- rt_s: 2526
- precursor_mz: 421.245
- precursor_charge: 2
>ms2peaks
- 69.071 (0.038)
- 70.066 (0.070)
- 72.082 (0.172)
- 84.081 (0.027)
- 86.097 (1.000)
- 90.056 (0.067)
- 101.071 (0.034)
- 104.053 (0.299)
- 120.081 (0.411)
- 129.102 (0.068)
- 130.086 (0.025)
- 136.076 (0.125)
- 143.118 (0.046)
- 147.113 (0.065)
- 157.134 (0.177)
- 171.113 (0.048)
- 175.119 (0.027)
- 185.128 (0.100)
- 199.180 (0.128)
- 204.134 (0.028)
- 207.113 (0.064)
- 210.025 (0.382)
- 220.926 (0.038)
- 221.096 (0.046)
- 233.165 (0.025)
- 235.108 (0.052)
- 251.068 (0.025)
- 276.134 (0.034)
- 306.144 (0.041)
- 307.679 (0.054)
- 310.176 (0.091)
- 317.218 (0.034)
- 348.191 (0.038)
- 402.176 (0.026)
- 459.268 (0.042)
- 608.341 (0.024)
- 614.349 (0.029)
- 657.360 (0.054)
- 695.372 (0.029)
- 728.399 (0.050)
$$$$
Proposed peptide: IAAYLYK - 95%
Bond coverage: 4 of 6; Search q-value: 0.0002; From protein: Clathrin heavy chain (PLOB_00011199, A0ABN8NFW4); Order not fixed by the main ion series: A3-L5
Ions assigned: 84.08: imm K-NH3; 86.10: imm L/I; 129.10: y1-H2O; 130.09: y1-NH3; 136.08: imm Y; 147.11: y1; 157.13: a2; 185.13: b2; 207.11: int. AY-CO; 235.11: int. AY; 306.14: int. AAY; 310.18: y2; 348.19: int. AYL; 657.36: y5; 695.37: b6; 728.40: y6

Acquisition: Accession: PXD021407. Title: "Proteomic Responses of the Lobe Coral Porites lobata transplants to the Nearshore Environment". Sample organism: Porites lobata. Reciprocal transplant experiment with lobe coral colonies from a polluted nearshore site and a less polluted offshore site, testing whether the populations are locally adapted. Fragments of three colonies per population were back- or cross-transplanted for 30 days (4 origin-by-site treatments) and the coral host proteome was compared. The sample: material: coral fragment; extract: host S9 post-mitochondrial protein fraction, tryptic digest. Proteins were digested with trypsin. The fragmentation method was HCD, and the measurements were made on Q Exactive.